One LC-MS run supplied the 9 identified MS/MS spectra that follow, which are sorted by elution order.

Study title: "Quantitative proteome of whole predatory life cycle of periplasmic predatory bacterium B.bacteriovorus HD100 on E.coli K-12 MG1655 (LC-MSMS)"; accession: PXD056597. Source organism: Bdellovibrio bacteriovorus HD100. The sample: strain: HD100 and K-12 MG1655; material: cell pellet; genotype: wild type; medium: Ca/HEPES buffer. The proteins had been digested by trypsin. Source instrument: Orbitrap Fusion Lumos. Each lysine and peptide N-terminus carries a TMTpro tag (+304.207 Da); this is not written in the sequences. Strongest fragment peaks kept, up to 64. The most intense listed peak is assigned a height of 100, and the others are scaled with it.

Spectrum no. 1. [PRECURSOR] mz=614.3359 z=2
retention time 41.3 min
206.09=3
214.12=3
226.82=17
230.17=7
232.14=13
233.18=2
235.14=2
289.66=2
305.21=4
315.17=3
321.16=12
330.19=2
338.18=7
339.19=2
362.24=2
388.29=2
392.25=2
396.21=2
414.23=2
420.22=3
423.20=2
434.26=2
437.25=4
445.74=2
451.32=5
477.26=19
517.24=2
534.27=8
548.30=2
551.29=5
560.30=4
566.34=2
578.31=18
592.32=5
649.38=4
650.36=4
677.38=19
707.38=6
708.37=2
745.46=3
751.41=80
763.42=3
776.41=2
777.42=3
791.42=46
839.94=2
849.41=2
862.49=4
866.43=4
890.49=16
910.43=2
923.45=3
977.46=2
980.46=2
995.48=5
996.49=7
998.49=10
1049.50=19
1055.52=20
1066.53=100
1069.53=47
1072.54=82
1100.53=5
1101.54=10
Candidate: GDTVNVYR
Estimated probability: 0.99
Competing matches: none found
Chemical formula: C47[13C]7H87N13[15N]2O17
Taxon: Bdellovibrio bacteriovorus
Measured neutral mass: 1226.657 Da
Order not shown by the fragments: Y7-R8
Matched peaks:
751.41  y6
791.42  b5
477.26  b2
677.38  b4
578.31  b3
890.49  b6
321.16  y2-17
534.27  y4-17
338.18  y2
551.29  y4
862.49  a6
437.25  y3
866.43  y7
649.38  a4
650.36  y5
560.30  b3-18
305.21  tag ion
763.42  a5
420.22  y3-17
315.17  int(TVN)
362.24  b1
849.41  y7-17
414.23  int(TVNV)

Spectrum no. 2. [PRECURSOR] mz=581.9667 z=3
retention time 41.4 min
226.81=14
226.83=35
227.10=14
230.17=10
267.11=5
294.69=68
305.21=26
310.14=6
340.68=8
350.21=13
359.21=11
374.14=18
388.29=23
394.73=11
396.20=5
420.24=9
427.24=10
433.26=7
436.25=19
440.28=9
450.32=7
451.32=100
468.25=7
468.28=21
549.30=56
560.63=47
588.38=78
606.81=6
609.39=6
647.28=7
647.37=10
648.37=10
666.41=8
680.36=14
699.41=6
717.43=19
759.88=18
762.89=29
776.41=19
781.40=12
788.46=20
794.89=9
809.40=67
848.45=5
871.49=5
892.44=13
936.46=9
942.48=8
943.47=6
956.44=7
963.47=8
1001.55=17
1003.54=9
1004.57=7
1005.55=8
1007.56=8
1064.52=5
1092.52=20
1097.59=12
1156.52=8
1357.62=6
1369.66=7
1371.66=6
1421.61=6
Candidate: YDPEM[Oxidation]AEHK
Estimated probability: 0.99
Competing matches: none found
Chemical formula: C64[13C]14H120N14[15N]4O24S
Taxon: Bdellovibrio bacteriovorus
Measured neutral mass: 1742.878 Da
Order not shown by the fragments: D2-P3
Matched peaks:
451.32  y1
588.38  y2
294.69  y2^2
809.40  b4
560.63  precursor-64^3
305.21  tag ion
468.28  b1
788.46  y4
1092.52  b7-64
717.43  y3
436.25  y5-64^2
374.14  int(PEM[Oxidation])
227.10  int(PE)
680.36  b3
350.21  y3-18^2
892.44  b5-64
1097.59  y7-64
781.40  a4
359.21  y3^2
394.73  y4^2
440.28  a1
1156.52  b7
963.47  b6-64
468.25  y5^2
647.28  b8^2
956.44  b5
699.41  y3-18
871.49  y5-64
1064.52  y6
267.11  int(EH)

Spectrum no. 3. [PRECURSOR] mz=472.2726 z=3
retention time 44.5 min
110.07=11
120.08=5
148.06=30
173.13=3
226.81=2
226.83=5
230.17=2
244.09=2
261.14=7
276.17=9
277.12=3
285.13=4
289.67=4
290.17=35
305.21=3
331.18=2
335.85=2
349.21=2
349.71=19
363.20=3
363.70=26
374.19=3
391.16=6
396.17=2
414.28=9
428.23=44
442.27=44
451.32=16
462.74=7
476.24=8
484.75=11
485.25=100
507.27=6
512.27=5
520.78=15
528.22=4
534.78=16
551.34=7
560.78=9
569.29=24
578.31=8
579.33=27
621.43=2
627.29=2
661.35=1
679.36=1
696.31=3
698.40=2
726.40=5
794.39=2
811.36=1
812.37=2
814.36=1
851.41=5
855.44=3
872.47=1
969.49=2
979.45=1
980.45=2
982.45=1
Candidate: SDATDGIK
Estimated probability: 0.90
Competing matches: none found
Chemical formula: C48[13C]14H105N11[15N]4O21
Taxon: Bdellovibrio bacteriovorus
Measured neutral mass: 1413.796 Da
Order not shown by the fragments: S1-D2, A3-T4
Matched peaks:
451.32  y1
507.27  b2
851.41  b6
305.21  tag ion
794.39  b5
621.43  y3
679.36  b4
661.35  b4-18

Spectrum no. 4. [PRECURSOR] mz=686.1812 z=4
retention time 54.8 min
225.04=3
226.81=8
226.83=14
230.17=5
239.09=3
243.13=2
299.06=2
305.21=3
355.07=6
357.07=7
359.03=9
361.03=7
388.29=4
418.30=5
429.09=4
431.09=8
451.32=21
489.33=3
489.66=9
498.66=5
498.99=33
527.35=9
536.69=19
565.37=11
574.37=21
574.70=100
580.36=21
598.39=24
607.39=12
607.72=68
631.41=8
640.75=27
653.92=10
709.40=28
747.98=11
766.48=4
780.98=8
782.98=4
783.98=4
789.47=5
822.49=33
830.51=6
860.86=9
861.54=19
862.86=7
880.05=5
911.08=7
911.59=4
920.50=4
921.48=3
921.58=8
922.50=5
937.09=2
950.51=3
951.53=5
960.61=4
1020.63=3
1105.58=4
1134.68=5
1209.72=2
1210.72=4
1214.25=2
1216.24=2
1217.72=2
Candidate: KKTSHINVVLEEK
Estimated probability: 0.99
Competing matches: none found
Chemical formula: C99[13C]28H217N23[15N]8O33
Taxon: Bdellovibrio bacteriovorus
Measured neutral mass: 2740.696 Da
Order not shown by the fragments: K1-H5
Matched peaks:
574.70  b7^3
607.72  b8^3
498.99  b5^3
822.49  y4
709.40  y3
640.75  b9^3
580.36  y2
451.32  y1
536.69  b6^3
861.54  b7^2
747.98  b5^2
911.08  b8^2
1134.68  y7
960.61  b9^2
305.21  tag ion
1020.63  y6
243.13  int(LE)

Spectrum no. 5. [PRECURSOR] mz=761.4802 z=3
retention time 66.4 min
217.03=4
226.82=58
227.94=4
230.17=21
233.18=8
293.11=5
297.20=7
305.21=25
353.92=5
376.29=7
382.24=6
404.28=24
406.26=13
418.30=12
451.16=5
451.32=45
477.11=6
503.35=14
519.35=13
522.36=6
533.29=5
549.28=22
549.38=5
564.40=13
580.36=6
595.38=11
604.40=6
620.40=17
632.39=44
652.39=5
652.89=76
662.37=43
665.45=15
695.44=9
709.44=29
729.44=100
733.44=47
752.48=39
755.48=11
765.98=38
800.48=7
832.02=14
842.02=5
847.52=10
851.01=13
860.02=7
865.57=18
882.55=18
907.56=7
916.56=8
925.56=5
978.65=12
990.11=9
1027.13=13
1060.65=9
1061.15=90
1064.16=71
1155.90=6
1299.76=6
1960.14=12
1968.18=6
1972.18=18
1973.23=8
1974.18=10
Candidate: TLTHKDILSTIK
Estimated probability: 0.99
Competing matches: none found
Chemical formula: C85[13C]21H183N19[15N]6O28
Taxon: Bdellovibrio bacteriovorus
Measured neutral mass: 2281.419 Da
Order not shown by the fragments: H4-K5
Matched peaks:
652.89  b6^2
451.32  y1
752.48  y4
765.98  b8^2
709.44  b7^2
305.21  tag ion
865.57  y5
882.55  y10^2
620.40  b3
665.45  y3
832.02  y9^2
564.40  y2
406.26  b1
519.35  b2
851.01  b10-18^2
978.65  y6
755.48  precursor-18^3
595.38  b5^2
916.56  b11^2
907.56  b11-18^2
860.02  b10^2
800.48  b9-18^2

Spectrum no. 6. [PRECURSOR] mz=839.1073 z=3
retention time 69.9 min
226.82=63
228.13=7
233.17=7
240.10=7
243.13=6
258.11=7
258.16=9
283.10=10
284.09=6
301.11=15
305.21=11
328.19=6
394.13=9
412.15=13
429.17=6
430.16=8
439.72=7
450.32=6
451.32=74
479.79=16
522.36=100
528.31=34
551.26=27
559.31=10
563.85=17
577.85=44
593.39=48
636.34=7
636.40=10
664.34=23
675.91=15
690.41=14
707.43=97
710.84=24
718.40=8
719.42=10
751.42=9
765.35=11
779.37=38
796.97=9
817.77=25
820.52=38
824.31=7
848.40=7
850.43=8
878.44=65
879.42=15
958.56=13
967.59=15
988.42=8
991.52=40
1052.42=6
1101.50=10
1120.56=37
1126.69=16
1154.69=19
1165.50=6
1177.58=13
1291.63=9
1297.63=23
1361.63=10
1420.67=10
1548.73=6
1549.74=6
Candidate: RISPEAPVPVLEVEEEDM[Oxidation]R
Estimated probability: 0.90
Competing matches: none found
Chemical formula: C102[13C]7H180N26[15N]2O37S
Taxon: Bdellovibrio bacteriovorus
Measured neutral mass: 2514.300 Da
Order not shown by the fragments: R1-P4, E5-A6, P9-V10, E14-R19
Matched peaks:
577.85  b8^2
528.31  b7^2
817.77  precursor-64^3
1297.63  y11-64
1154.69  b8
1126.69  a8
479.79  b6^2
879.42  y15^2
675.91  b10^2
958.56  b6
305.21  tag ion
1101.50  y9-64
1361.63  y11
258.16  y2-64
796.97  b12^2
988.42  y8-64
824.31  y6
1165.50  y9
1052.42  y8

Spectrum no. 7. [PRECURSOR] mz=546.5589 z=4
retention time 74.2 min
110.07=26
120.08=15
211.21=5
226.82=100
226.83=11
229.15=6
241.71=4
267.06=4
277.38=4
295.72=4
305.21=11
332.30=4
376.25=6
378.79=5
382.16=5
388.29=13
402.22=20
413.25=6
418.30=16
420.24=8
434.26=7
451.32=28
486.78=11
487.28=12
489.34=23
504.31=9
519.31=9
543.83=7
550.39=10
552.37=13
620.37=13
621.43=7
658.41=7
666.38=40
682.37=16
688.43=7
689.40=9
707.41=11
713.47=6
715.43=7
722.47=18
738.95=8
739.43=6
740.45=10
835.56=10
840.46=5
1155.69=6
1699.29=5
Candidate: LAMSLGFQTGDHAVK
Estimated probability: 0.99
Competing matches: none found
Chemical formula: C85[13C]14H161N21[15N]4O27S
Taxon: Bdellovibrio bacteriovorus
Measured neutral mass: 2182.206 Da
Order not shown by the fragments: G6-H12
Matched peaks:
451.32  y1
110.07  H immonium
489.34  b2
418.30  b1
682.37  y10^2
120.08  F immonium
620.37  b3
707.41  b4
305.21  tag ion
550.39  y2
689.40  b4-18
621.43  y3

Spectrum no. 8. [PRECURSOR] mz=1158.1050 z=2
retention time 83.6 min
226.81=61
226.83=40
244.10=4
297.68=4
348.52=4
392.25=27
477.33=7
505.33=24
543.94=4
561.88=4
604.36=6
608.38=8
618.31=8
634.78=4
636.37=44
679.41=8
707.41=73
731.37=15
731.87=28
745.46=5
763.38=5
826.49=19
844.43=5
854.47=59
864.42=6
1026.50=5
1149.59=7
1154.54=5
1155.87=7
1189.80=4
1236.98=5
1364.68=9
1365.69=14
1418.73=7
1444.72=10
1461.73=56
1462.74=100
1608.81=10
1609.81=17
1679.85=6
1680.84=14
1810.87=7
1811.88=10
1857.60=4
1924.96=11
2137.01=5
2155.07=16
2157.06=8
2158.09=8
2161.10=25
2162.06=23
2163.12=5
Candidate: SLMAFPPLQYTGSPSTASR
Estimated probability: 0.99
Competing matches: none found
Chemical formula: C97[13C]7H164N24[15N]2O31S
Taxon: Bdellovibrio bacteriovorus
Measured neutral mass: 2314.195 Da
Order not shown by the fragments: P7-L8, Q9-S13, P14-R19
Matched peaks:
707.41  b4
854.47  b5
1461.73  y14
636.37  b3
392.25  b1
505.33  b2
826.49  a5
1609.81  y15 M+1
731.37  y14^2
1365.69  y13 M+1
1811.88  y17 M+1
1608.81  y15
1364.68  y13
608.38  a3
679.41  a4
618.31  y6
1149.59  precursor-17^2
1810.87  y17
477.33  a2
1679.85  y16
1154.54  y11

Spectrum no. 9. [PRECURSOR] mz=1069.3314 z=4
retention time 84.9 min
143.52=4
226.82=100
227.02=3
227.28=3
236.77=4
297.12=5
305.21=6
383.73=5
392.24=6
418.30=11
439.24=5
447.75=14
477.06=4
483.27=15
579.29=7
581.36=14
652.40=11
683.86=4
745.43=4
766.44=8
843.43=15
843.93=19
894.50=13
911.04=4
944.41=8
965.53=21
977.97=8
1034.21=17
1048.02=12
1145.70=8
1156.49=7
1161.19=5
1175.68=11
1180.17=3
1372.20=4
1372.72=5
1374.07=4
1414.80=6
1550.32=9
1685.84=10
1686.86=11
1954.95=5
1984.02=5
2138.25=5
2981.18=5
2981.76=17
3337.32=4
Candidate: LYANQAPIPFLNGALKPGDPKPDYSDFQER
Estimated probability: 0.90
Competing matches: none found
Chemical formula: C178[13C]21H304N42[15N]6O55
Taxon: Bdellovibrio bacteriovorus
Measured neutral mass: 4273.296 Da
Order not shown by the fragments: P7-I8, P9-K16, P17-D19, P20-K21, P22-D23, Y24-D26, F27-R30
Matched peaks:
965.53  b6
843.93  y11^2 M+1
843.43  y11^2
581.36  b2
894.50  b5
1686.86  y11 M+1
1175.68  b8
652.40  b3
418.30  b1
1685.84  y11
1550.32  y22^2
977.97  y14^2
766.44  b4
944.41  y7
579.29  y4
1156.49  y9
305.21  tag ion
1954.95  y14